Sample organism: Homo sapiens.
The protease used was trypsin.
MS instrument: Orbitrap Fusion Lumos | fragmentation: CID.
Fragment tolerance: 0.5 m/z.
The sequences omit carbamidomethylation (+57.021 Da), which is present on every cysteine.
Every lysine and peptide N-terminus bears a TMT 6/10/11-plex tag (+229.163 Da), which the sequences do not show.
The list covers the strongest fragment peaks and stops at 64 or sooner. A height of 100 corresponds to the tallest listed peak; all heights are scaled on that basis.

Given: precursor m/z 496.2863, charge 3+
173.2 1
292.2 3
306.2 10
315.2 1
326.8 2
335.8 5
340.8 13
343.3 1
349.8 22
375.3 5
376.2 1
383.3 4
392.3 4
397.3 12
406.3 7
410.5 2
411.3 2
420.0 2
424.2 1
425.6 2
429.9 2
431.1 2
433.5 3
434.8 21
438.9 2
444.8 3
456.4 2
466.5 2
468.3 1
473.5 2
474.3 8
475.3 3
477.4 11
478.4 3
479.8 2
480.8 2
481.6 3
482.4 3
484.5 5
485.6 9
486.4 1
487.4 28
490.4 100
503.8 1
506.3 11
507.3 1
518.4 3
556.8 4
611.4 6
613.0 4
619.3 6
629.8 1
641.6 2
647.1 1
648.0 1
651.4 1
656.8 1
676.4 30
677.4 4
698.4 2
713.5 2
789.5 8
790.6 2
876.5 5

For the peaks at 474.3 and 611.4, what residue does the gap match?
The step is 137.1; histidine (H) has residue mass 137.1 and matches it.

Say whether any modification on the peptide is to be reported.
None to report.

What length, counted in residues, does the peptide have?
11 amino acid residues.

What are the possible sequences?
IMHSLGLMLSR (confidence 99%)

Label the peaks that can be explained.
* 375.3 = y3+
* 506.3 = y4+
* 619.3 = y5+
* 676.4 = y6+
* 789.5 = y7+
* 876.5 = y8+
* 474.3 = b2+
* 611.4 = b3+
* 306.2 = b3++
* 698.4 = b4+
* 349.8 = b4++
* 406.3 = b5++
* 434.8 = b6++
* 556.8 = b8++
* 456.4 = b2-H2O+
* 340.8 = b4-H2O++
* 397.3 = b5-H2O++
* 490.4 = p-H2O+++
* 376.2 = y3+ iso1
* 475.3 = b2+ iso1
* 507.3 = y4+ iso1
* 677.4 = y6+ iso1
* 790.6 = y7+ iso1

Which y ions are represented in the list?
y3, y4, y5, y6, y7 and y8.

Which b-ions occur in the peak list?
b2, b3, b4, b5, b6 and b8.